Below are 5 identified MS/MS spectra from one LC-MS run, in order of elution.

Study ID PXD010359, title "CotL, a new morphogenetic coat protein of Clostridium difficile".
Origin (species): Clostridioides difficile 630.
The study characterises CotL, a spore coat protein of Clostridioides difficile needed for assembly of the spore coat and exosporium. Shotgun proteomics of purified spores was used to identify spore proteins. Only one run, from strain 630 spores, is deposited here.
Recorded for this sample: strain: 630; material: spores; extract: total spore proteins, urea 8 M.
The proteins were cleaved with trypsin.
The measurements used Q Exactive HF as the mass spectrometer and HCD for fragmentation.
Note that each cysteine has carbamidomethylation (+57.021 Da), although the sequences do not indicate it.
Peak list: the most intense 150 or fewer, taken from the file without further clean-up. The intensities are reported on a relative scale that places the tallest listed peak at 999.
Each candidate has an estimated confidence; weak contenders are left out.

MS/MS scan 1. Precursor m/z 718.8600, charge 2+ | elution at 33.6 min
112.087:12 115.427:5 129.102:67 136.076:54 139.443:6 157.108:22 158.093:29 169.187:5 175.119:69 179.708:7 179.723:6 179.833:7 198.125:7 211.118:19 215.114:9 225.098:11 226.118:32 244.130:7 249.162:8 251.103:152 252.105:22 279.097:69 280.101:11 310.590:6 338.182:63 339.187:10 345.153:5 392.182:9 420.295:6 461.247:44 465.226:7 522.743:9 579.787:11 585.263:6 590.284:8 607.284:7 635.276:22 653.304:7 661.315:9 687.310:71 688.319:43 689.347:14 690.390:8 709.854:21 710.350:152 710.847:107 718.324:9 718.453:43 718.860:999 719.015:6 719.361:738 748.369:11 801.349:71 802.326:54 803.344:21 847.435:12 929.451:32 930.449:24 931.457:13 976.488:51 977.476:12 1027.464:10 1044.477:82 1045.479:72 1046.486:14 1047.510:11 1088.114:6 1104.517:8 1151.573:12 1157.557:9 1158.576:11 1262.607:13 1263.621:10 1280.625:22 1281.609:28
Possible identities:
1. REGYEIVEAGTGR, confident
Modified residues: none
Chemical formula: C60H97N19O22
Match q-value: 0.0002
Taxon: Clostridioides difficile
Precursor neutral mass: 1435.705 Da
Order not fixed by the main ion series: G3-E5, T11-G12
Marked peaks:
112.09	R-17 immonium
136.08	Y immonium
157.11	y1-18
158.09	y1-17
175.12	y1
215.11	y2-17
461.25	y5
590.28	y6
607.28	a5
635.28	b5
689.35	y7
709.85	p-18^2+
710.35	p-17^2+
710.85	p-17^2+ isotope
718.86	p^2+
719.36	p^2+ isotope
748.37	b6
847.44	b7
976.49	b8
1047.51	b9
1104.52	b10
1151.57	y11
1262.61	b12
1263.62	b12 isotope
1280.63	y12

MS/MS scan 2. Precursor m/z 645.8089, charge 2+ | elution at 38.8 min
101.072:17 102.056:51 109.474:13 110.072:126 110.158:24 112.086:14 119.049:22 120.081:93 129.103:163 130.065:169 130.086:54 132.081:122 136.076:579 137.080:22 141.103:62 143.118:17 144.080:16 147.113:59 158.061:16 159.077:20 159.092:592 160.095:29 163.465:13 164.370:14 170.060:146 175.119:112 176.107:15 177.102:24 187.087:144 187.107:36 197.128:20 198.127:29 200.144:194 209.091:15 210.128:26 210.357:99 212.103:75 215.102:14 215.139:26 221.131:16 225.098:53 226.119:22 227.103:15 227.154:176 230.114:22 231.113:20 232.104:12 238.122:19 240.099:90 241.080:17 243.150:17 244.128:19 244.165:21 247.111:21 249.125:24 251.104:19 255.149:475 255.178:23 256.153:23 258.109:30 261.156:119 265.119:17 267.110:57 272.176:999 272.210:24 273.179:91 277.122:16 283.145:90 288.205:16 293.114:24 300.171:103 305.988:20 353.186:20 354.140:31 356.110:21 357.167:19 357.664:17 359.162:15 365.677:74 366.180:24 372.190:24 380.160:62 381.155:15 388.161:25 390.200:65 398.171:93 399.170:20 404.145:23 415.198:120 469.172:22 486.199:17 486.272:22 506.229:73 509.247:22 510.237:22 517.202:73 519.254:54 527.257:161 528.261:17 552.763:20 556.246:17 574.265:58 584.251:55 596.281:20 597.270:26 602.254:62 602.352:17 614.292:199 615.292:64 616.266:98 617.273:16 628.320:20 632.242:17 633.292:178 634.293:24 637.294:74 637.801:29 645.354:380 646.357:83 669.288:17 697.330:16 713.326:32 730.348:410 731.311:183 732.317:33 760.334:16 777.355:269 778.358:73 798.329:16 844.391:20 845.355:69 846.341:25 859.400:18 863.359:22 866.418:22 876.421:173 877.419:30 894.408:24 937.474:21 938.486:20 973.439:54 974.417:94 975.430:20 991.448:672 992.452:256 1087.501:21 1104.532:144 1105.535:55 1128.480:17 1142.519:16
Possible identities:
1. WIDVYSHENK, confident
Modified residues: none
Chemical formula: C59H83N15O18
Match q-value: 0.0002
Taxon: Clostridioides difficile
Precursor neutral mass: 1289.603 Da
Order not fixed by the main ion series: none
Marked peaks:
102.06	E immonium
110.07	H immonium
129.10	y1-18
130.09	y1-17
136.08	Y immonium
137.08	Y immonium isotope
147.11	y1
159.09	W immonium
160.10	W immonium isotope
187.11	int(DV-28)
215.10	int(DV)
225.10	int(SH)
244.13	y2-17
251.10	int(YS)
261.16	y2
267.11	int(HE)
272.18	a2
273.18	a2 isotope
300.17	b2
354.14	int(SHE)
372.19	y3-18
381.16	int(HEN)
388.16	int(YSH)
390.20	y3
415.20	b3
509.25	y4-18
517.20	int(YSHE)
527.26	y4
528.26	y4 isotope
596.28	y5-18
614.29	y5
615.29	y5 isotope
637.29	p-17^2+
637.80	p-17^2+ isotope
777.36	y6
778.36	y6 isotope
859.40	y7-17
876.42	y7
877.42	y7 isotope
973.44	y8-18
974.42	y8-17
991.45	y8
992.45	y8 isotope
1087.50	y9-17
1104.53	y9
1105.54	y9 isotope

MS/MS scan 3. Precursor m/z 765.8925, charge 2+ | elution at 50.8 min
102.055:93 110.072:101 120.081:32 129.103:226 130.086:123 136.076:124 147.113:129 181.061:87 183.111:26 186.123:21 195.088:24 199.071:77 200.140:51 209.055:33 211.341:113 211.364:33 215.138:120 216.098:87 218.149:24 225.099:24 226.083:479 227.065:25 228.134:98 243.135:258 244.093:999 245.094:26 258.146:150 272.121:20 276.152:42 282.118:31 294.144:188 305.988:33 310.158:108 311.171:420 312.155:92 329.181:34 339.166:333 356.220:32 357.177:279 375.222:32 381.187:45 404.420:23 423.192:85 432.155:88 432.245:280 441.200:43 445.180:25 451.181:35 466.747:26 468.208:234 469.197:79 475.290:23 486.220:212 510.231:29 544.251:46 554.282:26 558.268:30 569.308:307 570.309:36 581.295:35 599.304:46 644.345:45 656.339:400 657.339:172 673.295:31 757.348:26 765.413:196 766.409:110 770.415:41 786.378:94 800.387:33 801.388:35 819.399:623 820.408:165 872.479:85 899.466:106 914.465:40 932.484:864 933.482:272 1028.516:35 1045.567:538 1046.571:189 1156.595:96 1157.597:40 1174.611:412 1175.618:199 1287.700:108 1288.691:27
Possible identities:
1. ENIEILYSHGVEK, confident
Modified residues: none
Chemical formula: C68H107N17O23
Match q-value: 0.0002
Taxon: Clostridioides difficile
Precursor neutral mass: 1529.770 Da
Order not fixed by the main ion series: E1-N2, V11-E12
Marked peaks:
102.06	a1
110.07	H immonium
129.10	y1-18
130.09	y1-17
136.08	Y immonium
147.11	y1
195.09	int(HG)
200.14	int(NI-28)
215.14	int(IE-28)
216.10	a2
225.10	int(SH)
226.08	b2-18
227.07	b2-17
228.13	int(NI)
243.14	int(IE)
244.09	b2
245.09	b2 isotope
258.15	y2-18
282.12	int(SHG)
329.18	a3
339.17	b3-18
356.22	int(IEI)
357.18	b3
375.22	y3
381.19	int(SHGV)
432.25	y4
445.18	int(YSHG)
466.75	y8^2+
468.21	b4-18
469.20	b4-17
486.22	b4
569.31	y5
570.31	y5 isotope
581.30	b5-18
599.30	b5
644.35	y11^2+
656.34	y6
657.34	y6 isotope
801.39	y7-18
819.40	y7
820.41	y7 isotope
914.47	y8-18
932.48	y8
933.48	y8 isotope
1045.57	y9
1046.57	y9 isotope
1156.60	y10-18
1157.60	y10-18 isotope
1174.61	y10
1175.62	y10 isotope
1287.70	y11

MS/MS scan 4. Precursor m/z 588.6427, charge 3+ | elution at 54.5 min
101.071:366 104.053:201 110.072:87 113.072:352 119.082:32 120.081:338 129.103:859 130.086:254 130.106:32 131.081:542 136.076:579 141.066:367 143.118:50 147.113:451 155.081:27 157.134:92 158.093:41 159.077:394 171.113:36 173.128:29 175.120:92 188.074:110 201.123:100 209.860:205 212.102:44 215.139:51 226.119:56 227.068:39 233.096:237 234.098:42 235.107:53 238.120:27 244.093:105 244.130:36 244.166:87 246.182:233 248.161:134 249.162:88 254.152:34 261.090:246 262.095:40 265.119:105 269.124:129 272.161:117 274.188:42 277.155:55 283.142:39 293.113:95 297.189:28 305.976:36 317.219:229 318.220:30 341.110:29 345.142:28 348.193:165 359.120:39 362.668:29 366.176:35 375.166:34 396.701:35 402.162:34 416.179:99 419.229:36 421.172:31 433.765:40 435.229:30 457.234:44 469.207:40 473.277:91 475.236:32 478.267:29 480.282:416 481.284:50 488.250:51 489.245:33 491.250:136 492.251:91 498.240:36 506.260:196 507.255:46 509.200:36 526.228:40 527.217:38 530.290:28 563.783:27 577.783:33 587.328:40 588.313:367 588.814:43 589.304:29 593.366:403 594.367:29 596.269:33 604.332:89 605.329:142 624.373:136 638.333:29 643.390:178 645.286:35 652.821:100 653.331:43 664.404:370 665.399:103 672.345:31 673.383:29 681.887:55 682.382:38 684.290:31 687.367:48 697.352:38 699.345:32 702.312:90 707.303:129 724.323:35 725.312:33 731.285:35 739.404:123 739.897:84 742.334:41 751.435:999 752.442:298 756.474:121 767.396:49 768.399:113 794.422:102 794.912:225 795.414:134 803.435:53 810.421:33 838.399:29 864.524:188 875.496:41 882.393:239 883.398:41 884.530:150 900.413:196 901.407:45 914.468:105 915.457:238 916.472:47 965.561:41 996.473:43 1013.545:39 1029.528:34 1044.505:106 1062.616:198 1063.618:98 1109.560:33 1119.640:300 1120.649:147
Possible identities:
1. GTQDDKGPTISAIYAVK, confident
Modified residues: none
Chemical formula: C77H126N20O27
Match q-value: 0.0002
Taxon: Clostridioides difficile
Precursor neutral mass: 1762.906 Da
Order not fixed by the main ion series: G1-T2
Marked peaks:
101.07	Q immonium
129.10	y1-18
130.09	y1-17
130.11	y1-18 isotope
131.08	a2
136.08	Y immonium
141.07	b2-18
143.12	int(AV-28)
147.11	y1
155.08	int(GP)
159.08	b2
171.11	int(AV)
173.13	int(IS-28)
201.12	int(IS)
215.14	int(TI)
235.11	int(YA)
244.09	int(QD)
244.13	int(DK)
246.18	y2
249.16	int(IY-28)
254.15	int(ISA-18)
269.12	b3-18
272.16	int(ISA)
277.16	int(IY)
297.19	y5^2+
317.22	y3
318.22	y3 isotope
345.14	int(TQD)
348.19	int(AIY)
359.12	int(QDD)
402.16	b4
416.18	int(DDKG)
419.23	int(AIYA)
480.28	y4
481.28	y4 isotope
498.24	b10-18^2+
507.26	b10^2+
593.37	y5
594.37	y5 isotope
624.37	y12^2+
645.29	b6
664.40	y6
673.38	y13-17^2+
681.89	y13^2+
684.29	b7-18
702.31	b7
739.40	y14^2+
751.44	y7
752.44	y7 isotope
794.42	y15-18^2+
794.91	y15-17^2+
795.41	y15-17^2+ isotope
803.44	y15^2+
864.52	y8
882.39	b9-18
883.40	b9-18 isotope
900.41	b9
965.56	y9
996.47	b10-17
1062.62	y10
1063.62	y10 isotope
1119.64	y11
1120.65	y11 isotope

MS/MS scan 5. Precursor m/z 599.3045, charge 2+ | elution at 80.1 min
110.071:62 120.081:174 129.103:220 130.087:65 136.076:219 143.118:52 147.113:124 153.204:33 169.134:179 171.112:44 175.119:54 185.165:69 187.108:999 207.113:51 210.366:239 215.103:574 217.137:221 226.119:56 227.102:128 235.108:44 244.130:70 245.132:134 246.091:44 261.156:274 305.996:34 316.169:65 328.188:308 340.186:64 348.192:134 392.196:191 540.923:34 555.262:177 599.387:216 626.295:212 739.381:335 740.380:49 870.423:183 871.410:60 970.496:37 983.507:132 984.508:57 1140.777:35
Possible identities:
1. DVLMLAYMNK, confident
Modified residues: none
Chemical formula: C53H88N12O15S2
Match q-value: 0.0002
Taxon: Clostridioides difficile
Precursor neutral mass: 1196.594 Da
Order not fixed by the main ion series: D1-V2
Marked peaks:
129.10	y1-18
130.09	y1-17
136.08	Y immonium
147.11	y1
187.11	a2
207.11	int(AY-28)
215.10	b2
217.14	int(LM-28)
235.11	int(AY)
244.13	y2-17
245.13	int(LM)
246.09	int(MN)
261.16	y2
316.17	int(MLA)
328.19	b3
348.19	int(LAY)
392.20	y3
555.26	y4
626.30	y5
739.38	y6
740.38	y6 isotope
870.42	y7
983.51	y8
984.51	y8 isotope